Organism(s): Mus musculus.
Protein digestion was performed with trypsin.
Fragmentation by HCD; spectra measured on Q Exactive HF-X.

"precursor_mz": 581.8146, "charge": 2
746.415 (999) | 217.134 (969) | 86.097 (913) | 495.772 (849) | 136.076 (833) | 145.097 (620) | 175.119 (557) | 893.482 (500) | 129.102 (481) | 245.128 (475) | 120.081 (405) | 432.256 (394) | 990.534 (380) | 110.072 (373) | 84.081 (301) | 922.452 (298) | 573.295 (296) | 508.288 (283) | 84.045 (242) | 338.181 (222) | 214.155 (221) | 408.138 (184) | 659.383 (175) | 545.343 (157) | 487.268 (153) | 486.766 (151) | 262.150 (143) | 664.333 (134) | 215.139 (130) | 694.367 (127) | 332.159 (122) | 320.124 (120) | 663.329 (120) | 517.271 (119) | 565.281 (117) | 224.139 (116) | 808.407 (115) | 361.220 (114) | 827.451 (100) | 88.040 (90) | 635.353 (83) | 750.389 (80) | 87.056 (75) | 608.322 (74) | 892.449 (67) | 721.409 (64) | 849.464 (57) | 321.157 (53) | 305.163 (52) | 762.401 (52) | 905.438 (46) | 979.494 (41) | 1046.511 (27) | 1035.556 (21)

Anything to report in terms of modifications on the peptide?
No, none to report.

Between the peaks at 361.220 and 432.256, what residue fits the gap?
A residue mass of 71.037, that of alanine (A), matches the observed gap of 71.036.

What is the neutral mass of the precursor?
Result 1161.615 Da; calc: (m/z − 1.00728) × 2.

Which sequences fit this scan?
TAPFSNIAVSR 0.99

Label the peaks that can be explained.
746.415 y7; 86.097 immonium L/I; 495.772 y9^2; 145.097 a2; 175.119 y1; 893.482 y8; 245.128 y2-NH3; 120.081 immonium F; 432.256 y4; 990.534 y9; 573.295 prec-NH3^2; 659.383 y6; 545.343 y5; 487.268 y9-H2O^2 M+1; 486.766 y9-H2O^2; 262.150 y2; 332.159 internal PFS; 361.220 y3; 87.056 immonium N
Probably co-isolated: QLNNWAVYR, charge 2, m/z 582.30; its peaks: 338.181 y2; 508.288 y4; 694.367 y5; 808.407 y6; 922.452 y7